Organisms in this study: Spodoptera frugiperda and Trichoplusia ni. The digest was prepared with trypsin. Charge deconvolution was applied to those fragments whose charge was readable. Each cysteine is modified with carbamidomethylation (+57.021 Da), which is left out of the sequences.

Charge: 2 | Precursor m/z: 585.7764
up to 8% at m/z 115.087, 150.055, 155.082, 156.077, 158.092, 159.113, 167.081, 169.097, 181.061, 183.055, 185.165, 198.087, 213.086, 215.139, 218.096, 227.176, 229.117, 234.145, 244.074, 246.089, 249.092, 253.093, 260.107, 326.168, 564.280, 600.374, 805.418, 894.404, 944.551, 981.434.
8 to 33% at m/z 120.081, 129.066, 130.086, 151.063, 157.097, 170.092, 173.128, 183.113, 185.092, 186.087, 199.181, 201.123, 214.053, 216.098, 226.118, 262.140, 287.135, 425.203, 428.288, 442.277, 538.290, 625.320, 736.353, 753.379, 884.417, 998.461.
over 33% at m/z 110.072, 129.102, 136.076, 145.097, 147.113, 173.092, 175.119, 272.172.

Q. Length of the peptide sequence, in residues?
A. Its length is 10 residues.

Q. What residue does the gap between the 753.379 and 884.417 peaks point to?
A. The interval measures 131.038 and matches methionine (M), residue mass 131.040.

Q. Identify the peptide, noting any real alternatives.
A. TANMQSLYDK
Confidence in the match: 0.99

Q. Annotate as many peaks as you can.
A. [(129.102, "y1-H2O"), (130.086, "y1-NH3"), (136.076, "immonium Y"), (145.097, "a2"), (147.113, "y1"), (155.082, "b2-H2O"), (158.092, "internal-AN-CO"), (173.092, "b2"), (173.128, "internal-SL-CO"), (183.113, "internal-SL-H2O"), (186.087, "internal-AN"), (198.087, "internal-QS-H2O"), (201.123, "internal-SL"), (216.098, "internal-QS"), (218.096, "internal-NM-CO"), (246.089, "internal-NM"), (260.107, "internal-MQ"), (262.140, "y2"), (287.135, "b3"), (425.203, "y3"), (538.290, "y4"), (625.320, "y5"), (736.353, "y6-NH3"), (753.379, "y6"), (884.417, "y7"), (981.434, "y8-NH3"), (998.461, "y8")]

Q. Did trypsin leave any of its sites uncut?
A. No site was missed.

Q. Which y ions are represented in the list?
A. y1, y2, y3, y4, y5, y6, y7 and y8.

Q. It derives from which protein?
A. Rab GDP dissociation inhibitor (LOC118263272, A0A2H1WXM1, Spodoptera frugiperda), residues 164 to 173; the same sequence is also encoded elsewhere (other genes: 1).

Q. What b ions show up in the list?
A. b2 and b3.